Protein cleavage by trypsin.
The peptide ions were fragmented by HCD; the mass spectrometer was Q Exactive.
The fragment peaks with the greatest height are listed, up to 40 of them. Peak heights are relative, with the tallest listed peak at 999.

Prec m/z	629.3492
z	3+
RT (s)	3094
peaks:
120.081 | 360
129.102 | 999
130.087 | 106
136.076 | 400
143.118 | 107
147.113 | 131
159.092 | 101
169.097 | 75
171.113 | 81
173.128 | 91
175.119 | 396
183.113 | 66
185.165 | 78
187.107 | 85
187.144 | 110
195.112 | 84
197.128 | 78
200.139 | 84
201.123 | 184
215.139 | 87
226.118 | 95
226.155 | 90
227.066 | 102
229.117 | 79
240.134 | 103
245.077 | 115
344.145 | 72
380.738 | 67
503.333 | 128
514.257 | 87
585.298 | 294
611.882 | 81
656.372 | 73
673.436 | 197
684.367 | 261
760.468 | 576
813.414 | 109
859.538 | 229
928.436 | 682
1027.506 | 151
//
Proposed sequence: RVEEAVEDVVSGLSLKR (almost certain, 99%)
Modifications: none
Monoisotopic mass: 1885.0269 Da
Share of listed intensity explained: 65%
Fragment matches: b2-NH3²⁺ = 120.081; internal-AV-CO = 143.118; internal-VS-H2O = 169.097; internal-AV = 171.113; internal-LS-CO = 173.128; y1 = 175.119; internal-LS-H2O = 183.113; internal-VS = 187.107; y3-NH3²⁺ = 200.139; internal-LS = 201.123; internal-ED-H2O = 227.066; internal-VE = 229.117; internal-ED = 245.077; internal-VED = 344.145; y7²⁺ = 380.738; y4 = 503.333; b4 = 514.257; b5 = 585.298; a6 = 656.372; y6 = 673.436; b6 = 684.367; y7 = 760.468; b7 = 813.414; y8 = 859.538; b8 = 928.436; b9 = 1027.506